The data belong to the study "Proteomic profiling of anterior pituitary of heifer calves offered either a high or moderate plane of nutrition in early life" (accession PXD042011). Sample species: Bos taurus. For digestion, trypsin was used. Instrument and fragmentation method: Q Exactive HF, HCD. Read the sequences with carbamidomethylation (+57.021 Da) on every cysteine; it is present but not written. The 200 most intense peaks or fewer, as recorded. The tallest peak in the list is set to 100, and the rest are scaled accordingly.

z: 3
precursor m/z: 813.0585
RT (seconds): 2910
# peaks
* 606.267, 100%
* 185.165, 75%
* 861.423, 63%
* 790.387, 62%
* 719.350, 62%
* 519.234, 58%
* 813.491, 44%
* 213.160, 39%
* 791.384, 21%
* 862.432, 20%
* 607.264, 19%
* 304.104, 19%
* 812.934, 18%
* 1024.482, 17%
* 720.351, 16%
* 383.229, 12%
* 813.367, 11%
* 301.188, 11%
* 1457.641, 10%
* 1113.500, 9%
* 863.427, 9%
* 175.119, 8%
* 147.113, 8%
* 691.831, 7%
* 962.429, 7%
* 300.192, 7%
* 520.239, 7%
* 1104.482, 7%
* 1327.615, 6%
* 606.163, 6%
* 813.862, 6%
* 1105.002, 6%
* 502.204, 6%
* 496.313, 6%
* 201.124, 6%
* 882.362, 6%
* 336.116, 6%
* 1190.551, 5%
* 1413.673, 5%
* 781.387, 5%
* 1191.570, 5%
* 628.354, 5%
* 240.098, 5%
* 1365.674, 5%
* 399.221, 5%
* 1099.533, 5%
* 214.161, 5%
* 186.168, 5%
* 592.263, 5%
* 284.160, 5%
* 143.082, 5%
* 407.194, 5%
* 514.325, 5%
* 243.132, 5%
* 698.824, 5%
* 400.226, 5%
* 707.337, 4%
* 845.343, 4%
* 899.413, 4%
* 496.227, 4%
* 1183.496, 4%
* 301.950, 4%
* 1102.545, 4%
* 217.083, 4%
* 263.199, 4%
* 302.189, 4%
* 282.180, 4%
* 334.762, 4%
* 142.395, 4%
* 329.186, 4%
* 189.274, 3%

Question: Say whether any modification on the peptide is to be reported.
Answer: No, there is none to report.

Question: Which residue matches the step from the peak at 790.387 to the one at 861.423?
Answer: A residue mass of 71.037, that of alanine (A), matches the observed gap of 71.036.

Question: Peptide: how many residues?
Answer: A total of 22 residues.

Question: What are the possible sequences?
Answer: VLSTINTNHMSNTYAAISPCSR (very high, 99%)

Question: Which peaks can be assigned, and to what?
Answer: 175.119: y_1 | 519.234: y_4 | 606.267: y_5 | 719.350: y_6 | 790.387: y_7 | 861.423: y_8 | 1024.482: y_9 | 1457.641: y_13 | 962.429: y_17++ | 213.160: b_2 | 300.192: b_3 | 514.325: b_5 | 1413.673: b_13 | 707.337: b_13++ | 502.204: y_4-NH3 | 1104.482: y_20-NH3++ | 282.180: b_3-H2O | 383.229: b_4-H2O | 496.313: b_5-H2O | 698.824: b_13-NH3++ | 185.165: a_2 | 143.082: int(AA) | 201.124: int(LS) | 407.194: int(TYAA) | 186.168: a_2 iso1 | 214.161: b_2 iso1 | 520.239: y_4 iso1 | 720.351: y_6 iso1 | 791.384: y_7 iso1 | 862.432: y_8 iso1 | 863.427: y_8 iso2

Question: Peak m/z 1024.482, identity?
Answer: m/z 1024.482 corresponds to y_9, i.e. the last 9 residues (YAAISPCSR), charge 1+.

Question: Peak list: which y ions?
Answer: y1, y4, y5, y6, y7, y8, y9, y13 and y17.

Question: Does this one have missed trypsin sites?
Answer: Zero missed sites.

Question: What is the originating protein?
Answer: Transducin beta-like protein 2 (TBL2, Q0P5H6), residues 221 to 242.